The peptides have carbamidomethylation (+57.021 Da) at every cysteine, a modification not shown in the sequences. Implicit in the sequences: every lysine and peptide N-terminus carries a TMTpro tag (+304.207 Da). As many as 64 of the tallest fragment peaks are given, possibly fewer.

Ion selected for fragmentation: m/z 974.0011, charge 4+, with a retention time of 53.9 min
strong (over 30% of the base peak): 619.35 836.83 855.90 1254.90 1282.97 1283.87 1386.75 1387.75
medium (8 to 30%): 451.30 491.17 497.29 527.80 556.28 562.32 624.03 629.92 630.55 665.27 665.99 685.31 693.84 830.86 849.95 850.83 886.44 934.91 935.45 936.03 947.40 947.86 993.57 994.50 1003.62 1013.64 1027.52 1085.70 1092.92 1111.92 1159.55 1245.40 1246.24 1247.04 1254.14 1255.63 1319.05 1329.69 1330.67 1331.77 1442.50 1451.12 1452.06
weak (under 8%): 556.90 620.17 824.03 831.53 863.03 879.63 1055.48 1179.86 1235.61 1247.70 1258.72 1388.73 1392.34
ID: GEAGPP(ox)GPAGFAGP(ox)P(ox)GADGQP(ox)GAKGEP(ox)GDTGVK
Certainty: 35%
Neutral mass: 3891.975 Da
Peaks accounted for:
mz,ion
451.30,y1
491.17,b2
497.29,y7++
562.32,b3
619.35,b4
620.17,b4 M+1
836.83,y20+++
855.90,y21+++
886.44,b7
947.40,y24+++
993.57,y7
994.50,y7 M+1
1179.86,y9
1254.14,y20++
1258.72,b11
1282.97,y21++
1329.69,b12
1330.67,b12 M+1
1386.75,b13
1387.75,b13 M+1
1451.12,b26++

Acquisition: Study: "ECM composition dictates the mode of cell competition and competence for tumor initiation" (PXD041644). Sample species: Mus musculus. Experimental condition: material: dermis. For digestion, trypsin was used. MS instrument: Orbitrap Fusion Lumos | fragmentation: CID. Fragments were measured at unit resolution, so match them within 0.5 m/z.